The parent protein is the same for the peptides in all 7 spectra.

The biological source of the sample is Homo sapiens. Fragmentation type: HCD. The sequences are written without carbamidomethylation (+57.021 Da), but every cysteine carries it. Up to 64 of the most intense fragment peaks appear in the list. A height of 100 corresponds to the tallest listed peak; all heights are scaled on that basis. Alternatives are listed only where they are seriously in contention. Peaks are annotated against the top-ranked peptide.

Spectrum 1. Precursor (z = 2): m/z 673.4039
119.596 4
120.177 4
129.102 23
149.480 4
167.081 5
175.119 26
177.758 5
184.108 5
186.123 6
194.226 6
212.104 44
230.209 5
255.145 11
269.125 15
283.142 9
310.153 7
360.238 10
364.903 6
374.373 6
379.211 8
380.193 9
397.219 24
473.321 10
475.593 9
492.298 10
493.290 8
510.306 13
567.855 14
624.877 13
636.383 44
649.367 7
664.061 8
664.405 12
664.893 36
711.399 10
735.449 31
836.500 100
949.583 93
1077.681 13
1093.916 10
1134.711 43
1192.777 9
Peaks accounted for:
- 175.12: y1
- 360.24: y3
- 473.32: y4
- 636.38: y5
- 735.45: y6
- 836.50: y7
- 949.58: y8
- 1077.68: y9
- 1134.71: y10
- 567.86: y10^2+
- 624.88: y11^2+
- 212.10: b2
- 269.13: b3
- 397.22: b4
- 510.31: b5
- 379.21: b4-H2O
- 380.19: b4-NH3
- 492.30: b5-H2O
- 184.11: a2
- 664.41: p-H2O^2+
- 664.89: p-NH3^2+
- 186.12: internal GK
Match: PNGKLTVYLGKR 99%

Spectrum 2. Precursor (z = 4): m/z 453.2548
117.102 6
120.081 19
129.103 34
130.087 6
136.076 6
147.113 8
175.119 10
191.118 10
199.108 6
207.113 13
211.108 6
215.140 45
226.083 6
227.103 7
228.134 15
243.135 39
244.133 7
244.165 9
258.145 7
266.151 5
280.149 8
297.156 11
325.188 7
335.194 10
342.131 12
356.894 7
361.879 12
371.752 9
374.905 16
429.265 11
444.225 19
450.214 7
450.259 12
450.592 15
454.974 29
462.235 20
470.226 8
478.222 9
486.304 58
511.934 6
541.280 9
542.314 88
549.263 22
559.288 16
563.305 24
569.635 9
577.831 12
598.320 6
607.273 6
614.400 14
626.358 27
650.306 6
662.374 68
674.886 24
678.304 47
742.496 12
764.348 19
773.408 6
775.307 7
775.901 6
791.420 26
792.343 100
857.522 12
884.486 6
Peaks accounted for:
- 175.12: y1
- 486.30: y4
- 614.40: y5
- 742.50: y6
- 371.75: y6^2+
- 857.52: y7
- 429.27: y7^2+
- 542.31: y9^2+
- 361.88: y9^3+
- 577.83: y10^2+
- 626.36: y11^2+
- 674.89: y12^2+
- 450.26: y12^3+
- 228.13: b2
- 462.24: b4
- 559.29: b5
- 211.11: b2-NH3
- 297.16: b3-H2O
- 444.23: b4-H2O
- 541.28: b5-H2O
- 266.15: internal PPA
- 342.13: internal PED
- 470.23: internal PEDK
- 598.32: internal PEDKK
- 607.27: internal PPAPED
- 120.08: immonium F
- 450.59: y12^3+ isotope
Match: VQSFPPAPEDKKPLTR 99%

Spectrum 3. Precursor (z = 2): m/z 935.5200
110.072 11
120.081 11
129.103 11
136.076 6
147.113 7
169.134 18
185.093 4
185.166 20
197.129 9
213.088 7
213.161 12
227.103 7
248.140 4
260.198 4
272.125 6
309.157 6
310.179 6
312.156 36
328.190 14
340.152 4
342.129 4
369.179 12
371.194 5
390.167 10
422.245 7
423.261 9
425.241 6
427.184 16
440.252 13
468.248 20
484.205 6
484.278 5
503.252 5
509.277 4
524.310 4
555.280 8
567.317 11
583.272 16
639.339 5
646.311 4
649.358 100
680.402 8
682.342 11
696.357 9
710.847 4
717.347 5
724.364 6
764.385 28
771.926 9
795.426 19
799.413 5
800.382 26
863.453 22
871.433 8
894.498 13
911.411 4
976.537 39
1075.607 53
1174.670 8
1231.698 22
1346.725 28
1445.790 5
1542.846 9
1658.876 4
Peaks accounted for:
- 147.11: y1
- 260.20: y2
- 423.26: y3
- 649.36: y5
- 764.39: y6
- 863.45: y7
- 976.54: y8
- 1075.61: y9
- 1174.67: y10
- 1231.70: y11
- 1346.73: y12
- 1445.79: y13
- 1542.85: y14
- 771.93: y14^2+
- 213.16: b2
- 328.19: b3
- 425.24: b4
- 524.31: b5
- 639.34: b6
- 696.36: b7
- 795.43: b8
- 894.50: b9
- 129.10: y1-H2O
- 310.18: b3-H2O
- 185.17: a2
- 169.13: internal PV-CO
- 185.09: internal DP-CO
- 197.13: internal PV
- 213.09: internal DP
- 227.10: internal PE
- 272.13: internal VDG
- 312.16: internal VDP
- 342.13: internal DPE
- 369.18: internal PVDG
- 371.19: internal VDGV
- 390.17: internal PEY
- 427.18: internal DPVD
- 468.25: internal PVDGV
- 503.25: internal PEYL
- 567.32: internal PVDGVV
- 136.08: immonium Y
Match: LVDPVDGVVLVDPEYLK 99%

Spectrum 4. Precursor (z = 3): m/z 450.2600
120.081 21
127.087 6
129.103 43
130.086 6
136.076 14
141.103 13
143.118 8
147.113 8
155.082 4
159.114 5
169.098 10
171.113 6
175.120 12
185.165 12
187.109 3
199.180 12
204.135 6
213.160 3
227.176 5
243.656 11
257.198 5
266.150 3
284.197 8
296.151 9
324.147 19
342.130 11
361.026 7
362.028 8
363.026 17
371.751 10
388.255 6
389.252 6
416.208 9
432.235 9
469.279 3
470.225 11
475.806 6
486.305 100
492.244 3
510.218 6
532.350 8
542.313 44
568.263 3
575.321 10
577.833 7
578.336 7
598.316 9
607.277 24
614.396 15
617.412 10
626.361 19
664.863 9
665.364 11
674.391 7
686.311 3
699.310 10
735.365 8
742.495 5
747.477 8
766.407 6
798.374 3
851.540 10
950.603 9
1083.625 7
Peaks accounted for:
- 175.12: y1
- 389.25: y3
- 486.31: y4
- 243.66: y4^2+
- 614.40: y5
- 742.50: y6
- 371.75: y6^2+
- 1083.63: y9
- 542.31: y9^2+
- 577.83: y10^2+
- 626.36: y11^2+
- 266.15: b3
- 492.24: b5
- 607.28: b6
- 735.37: b7
- 432.24: b8^2+
- 469.28: y4-NH3
- 141.10: internal PA-CO
- 169.10: internal PA
- 257.20: internal KK
- 342.13: internal PED
- 470.23: internal PEDK
- 510.22: internal PAPED
- 578.34: y10^2+ isotope
Match: PPAPEDKKPLTR 99%

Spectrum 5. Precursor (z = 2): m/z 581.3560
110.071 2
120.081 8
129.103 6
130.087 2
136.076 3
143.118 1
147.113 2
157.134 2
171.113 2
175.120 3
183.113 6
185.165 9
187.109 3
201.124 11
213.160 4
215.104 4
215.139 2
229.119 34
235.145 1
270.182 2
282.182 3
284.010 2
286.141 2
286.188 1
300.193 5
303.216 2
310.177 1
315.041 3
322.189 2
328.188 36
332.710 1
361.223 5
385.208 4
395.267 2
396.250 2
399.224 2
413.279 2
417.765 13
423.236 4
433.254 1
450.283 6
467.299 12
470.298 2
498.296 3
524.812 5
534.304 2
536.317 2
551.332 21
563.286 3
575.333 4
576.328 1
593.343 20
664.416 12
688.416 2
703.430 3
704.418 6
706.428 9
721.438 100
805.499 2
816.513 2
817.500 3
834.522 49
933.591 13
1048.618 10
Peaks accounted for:
- 147.11: y1
- 303.22: y2
- 450.28: y3
- 551.33: y4
- 664.42: y5
- 332.71: y5^2+
- 721.44: y6
- 361.22: y6^2+
- 834.52: y7
- 417.77: y7^2+
- 933.59: y8
- 467.30: y8^2+
- 1048.62: y9
- 524.81: y9^2+
- 229.12: b2
- 328.19: b3
- 498.30: b5
- 129.10: y1-H2O
- 130.09: y1-NH3
- 286.19: y2-NH3
- 433.25: y3-NH3
- 534.30: y4-NH3
- 703.43: y6-H2O
- 704.42: y6-NH3
- 816.51: y7-H2O
- 817.50: y7-NH3
- 310.18: b3-H2O
- 201.12: a2
- 300.19: a3
- 470.30: a5
- 143.12: internal LG-CO
- 171.11: internal LG
- 185.17: internal VL-CO
- 187.11: internal DV-CO
- 213.16: internal VL
- 215.10: internal DV
- 215.14: internal LT
- 270.18: internal VLG
- 385.21: internal DVLG
- 120.08: immonium F
Match: LDVLGLTFRK 99%

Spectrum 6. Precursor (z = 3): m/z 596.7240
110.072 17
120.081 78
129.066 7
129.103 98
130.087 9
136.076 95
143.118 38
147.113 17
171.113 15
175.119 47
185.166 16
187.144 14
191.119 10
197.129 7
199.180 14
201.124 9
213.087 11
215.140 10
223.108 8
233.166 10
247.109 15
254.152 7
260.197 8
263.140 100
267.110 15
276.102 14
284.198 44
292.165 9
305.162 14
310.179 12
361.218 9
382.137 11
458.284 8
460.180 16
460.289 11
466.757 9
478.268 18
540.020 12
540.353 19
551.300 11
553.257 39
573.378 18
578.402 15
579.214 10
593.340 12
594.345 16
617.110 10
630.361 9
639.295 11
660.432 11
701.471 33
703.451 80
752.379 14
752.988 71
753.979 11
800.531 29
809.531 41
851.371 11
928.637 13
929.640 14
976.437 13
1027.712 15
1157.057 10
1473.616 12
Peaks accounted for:
- 175.12: y1
- 361.22: y3
- 460.29: y4
- 573.38: y5
- 701.47: y6
- 800.53: y7
- 928.64: y8
- 1027.71: y9
- 578.40: y10^2+
- 703.45: y12^2+
- 752.99: y13^2+
- 809.53: y14^2+
- 540.02: y14^3+
- 171.11: b2
- 284.20: b3
- 143.12: a2
- 292.17: internal YK
- 478.27: internal VSYK
- 136.08: immonium Y
- 540.35: y14^3+ isotope
- 929.64: y8 isotope
Match: GIIVSYKVKVKLVVSR 99%

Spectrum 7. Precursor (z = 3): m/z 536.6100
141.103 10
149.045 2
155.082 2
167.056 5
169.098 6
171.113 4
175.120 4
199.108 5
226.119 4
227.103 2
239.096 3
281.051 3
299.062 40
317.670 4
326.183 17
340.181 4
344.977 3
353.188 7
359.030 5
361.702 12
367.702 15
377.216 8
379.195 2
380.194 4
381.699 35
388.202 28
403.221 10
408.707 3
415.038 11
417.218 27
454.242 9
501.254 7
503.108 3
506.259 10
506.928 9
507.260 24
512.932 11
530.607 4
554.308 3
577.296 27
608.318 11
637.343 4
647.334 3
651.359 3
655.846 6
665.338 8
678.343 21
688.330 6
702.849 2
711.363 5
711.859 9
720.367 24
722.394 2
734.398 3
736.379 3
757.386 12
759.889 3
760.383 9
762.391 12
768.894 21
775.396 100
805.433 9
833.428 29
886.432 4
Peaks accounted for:
- 175.12: y1
- 377.22: y3
- 506.26: y4
- 577.30: y5
- 678.34: y6
- 775.40: y7
- 388.20: y7^2+
- 655.85: y12^2+
- 720.37: y13^2+
- 768.89: y14^2+
- 512.93: y14^3+
- 169.10: b2
- 454.24: b4
- 608.32: b6
- 353.19: b7^2+
- 833.43: b8
- 417.22: b8^2+
- 757.39: y7-H2O
- 379.20: y7-H2O^2+
- 886.43: y8-NH3
- 647.33: y12-NH3^2+
- 711.36: y13-H2O^2+
- 711.86: y13-NH3^2+
- 759.89: y14-H2O^2+
- 760.38: y14-NH3^2+
- 408.71: b8-NH3^2+
- 507.26: b10-H2O^2+
- 141.10: a2
- 805.43: a8
- 530.61: p-H2O^3+
- 155.08: internal PG
- 171.11: internal PT-CO
- 199.11: internal PT
- 226.12: internal PQ
- 227.10: internal PE
- 380.19: internal PGPQ
Match: APERPGPQPTAETTR 99%

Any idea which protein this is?
Beta-arrestin-1 (ARRB1, P49407).

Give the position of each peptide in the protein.
PNGKLTVYLGKR (14-25), LVDPVDGVVLVDPEYLK (33-49), LDVLGLTFRK (68-77), VQSFPPAPEDKKPLTR (84-99), PPAPEDKKPLTR (88-99), APERPGPQPTAETTR (174-188), GIIVSYKVKVKLVVSR (316-331).

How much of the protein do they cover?
The peptides cover 86 of the 418 residues, i.e. 21%.